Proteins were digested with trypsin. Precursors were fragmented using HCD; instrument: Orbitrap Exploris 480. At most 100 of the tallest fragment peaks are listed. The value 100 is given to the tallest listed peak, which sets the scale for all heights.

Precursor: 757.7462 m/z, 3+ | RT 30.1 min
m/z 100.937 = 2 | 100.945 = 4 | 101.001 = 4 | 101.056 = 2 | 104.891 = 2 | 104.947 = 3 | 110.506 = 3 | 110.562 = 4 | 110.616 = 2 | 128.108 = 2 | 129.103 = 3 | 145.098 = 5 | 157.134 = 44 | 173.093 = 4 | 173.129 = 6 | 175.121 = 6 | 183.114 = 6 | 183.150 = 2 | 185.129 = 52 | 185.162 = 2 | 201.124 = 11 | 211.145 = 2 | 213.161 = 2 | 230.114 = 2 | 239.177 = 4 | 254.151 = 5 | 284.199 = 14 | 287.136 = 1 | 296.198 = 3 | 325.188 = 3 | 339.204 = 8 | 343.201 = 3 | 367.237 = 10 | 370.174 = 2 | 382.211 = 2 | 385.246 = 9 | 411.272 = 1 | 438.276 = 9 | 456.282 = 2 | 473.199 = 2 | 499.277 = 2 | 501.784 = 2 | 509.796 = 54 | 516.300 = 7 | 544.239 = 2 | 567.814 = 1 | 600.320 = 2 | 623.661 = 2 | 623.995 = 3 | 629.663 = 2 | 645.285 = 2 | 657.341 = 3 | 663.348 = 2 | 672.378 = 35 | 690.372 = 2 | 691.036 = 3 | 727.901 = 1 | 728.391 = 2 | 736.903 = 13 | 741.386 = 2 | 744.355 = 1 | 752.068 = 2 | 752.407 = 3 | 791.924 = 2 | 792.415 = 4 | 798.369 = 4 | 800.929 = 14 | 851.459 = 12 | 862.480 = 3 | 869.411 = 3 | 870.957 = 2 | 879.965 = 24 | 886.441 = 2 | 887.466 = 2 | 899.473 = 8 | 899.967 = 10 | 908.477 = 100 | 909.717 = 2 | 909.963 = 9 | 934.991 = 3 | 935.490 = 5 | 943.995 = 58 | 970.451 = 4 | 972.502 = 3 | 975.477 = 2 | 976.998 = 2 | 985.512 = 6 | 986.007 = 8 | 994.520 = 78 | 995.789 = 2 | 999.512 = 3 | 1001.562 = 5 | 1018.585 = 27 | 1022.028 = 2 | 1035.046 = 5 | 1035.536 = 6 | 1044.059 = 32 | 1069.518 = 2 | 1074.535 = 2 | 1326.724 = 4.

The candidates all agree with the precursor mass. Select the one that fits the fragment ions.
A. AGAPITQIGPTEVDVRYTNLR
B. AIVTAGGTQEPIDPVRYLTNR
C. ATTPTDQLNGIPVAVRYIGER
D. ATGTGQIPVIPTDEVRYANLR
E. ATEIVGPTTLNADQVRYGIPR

AIVTAGGTQEPIDPVRYLTNR, choice B.

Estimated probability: 99%
Labelled peaks: 908.477 = y16 2+, 994.520 = y18 2+, 943.995 = y17 2+, 509.796 = y8 2+, 185.129 = b2, 157.134 = a2, 672.378 = y11 2+, 1044.059 = y19 2+, 1018.585 = y8, 879.965 = y15 2+, 800.929 = y13 2+, 284.199 = b3, 736.903 = y12 2+, 851.459 = y14 2+, 201.124 = VT internal, 367.237 = b4-H2O, 899.967 = y16-NH3 2+, 438.276 = b5-H2O, 385.246 = b4, 899.473 = y16-H2O 2+, 986.007 = y18-NH3 2+, 516.300 = PVRY internal, 1035.536 = y19-NH3 2+, 173.129 = VT-CO internal, 183.114 = VT-H2O internal, 985.512 = y18-H2O 2+, 175.121 = y1, 935.490 = y17-NH3 2+, 145.098 = TA-CO internal, 1001.562 = y8-NH3, 1035.046 = y19-H2O 2+, 1326.724 = y11-NH3, 173.093 = TA internal, 792.415 = y13-NH3 2+, 934.991 = y17-H2O 2+, 752.407 = parent-NH3 3+ 13C, 791.924 = y13-H2O 2+, 663.348 = y18 3+, 870.957 = y15-H2O 2+, 183.150 = PI-CO internal, 230.114 = TQ internal, 728.391 = y12-NH3 2+, 752.068 = parent-NH3 3+, 456.282 = b5, 211.145 = PI internal, 213.161 = IV internal, 727.901 = y12-H2O 2+, 287.136 = GTQ internal